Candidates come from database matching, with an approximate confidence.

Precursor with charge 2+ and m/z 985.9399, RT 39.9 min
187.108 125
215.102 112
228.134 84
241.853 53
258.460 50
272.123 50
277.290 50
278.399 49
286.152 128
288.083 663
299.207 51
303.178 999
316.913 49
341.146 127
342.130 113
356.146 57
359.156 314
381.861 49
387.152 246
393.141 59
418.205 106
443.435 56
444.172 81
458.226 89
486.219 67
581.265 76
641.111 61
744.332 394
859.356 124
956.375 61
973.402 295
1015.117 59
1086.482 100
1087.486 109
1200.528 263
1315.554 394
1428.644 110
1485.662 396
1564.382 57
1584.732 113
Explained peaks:
187.11	internal-DV-CO
215.10	internal-DV
228.13	internal-NI
286.15	y2-NH3
288.08	b3
303.18	y2
359.16	a4
387.15	b4
393.14	internal-NDY
418.21	y3
458.23	a5
486.22	b5
581.27	y4
744.33	y5
859.36	y6
956.38	y7-NH3
973.40	y7
1086.48	y8
1087.49	y8 13C
1200.53	y9
1315.55	y10
1428.64	y11
1485.66	y12
1584.73	y13
ID: GDDVVGIDNINDYYDQR
P(correct): 0.99
Mods: none; Theoretical neutral mass: 1969.8654 Da; Explained intensity: 84%; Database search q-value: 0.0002; Protein: NAD-dependent epimerase/dehydratase family protein (CT0230, Q8KFU2); Observed mass: 1969.865 Da

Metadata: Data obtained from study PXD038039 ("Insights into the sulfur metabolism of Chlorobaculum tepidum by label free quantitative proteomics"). Sampled organism(s): Chlorobaculum tepidum TLS. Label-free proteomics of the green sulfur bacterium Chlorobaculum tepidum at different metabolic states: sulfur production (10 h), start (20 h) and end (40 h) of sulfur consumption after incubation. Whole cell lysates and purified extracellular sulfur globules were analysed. Proteolysis: trypsin. Tandem mass spectra were obtained by HCD.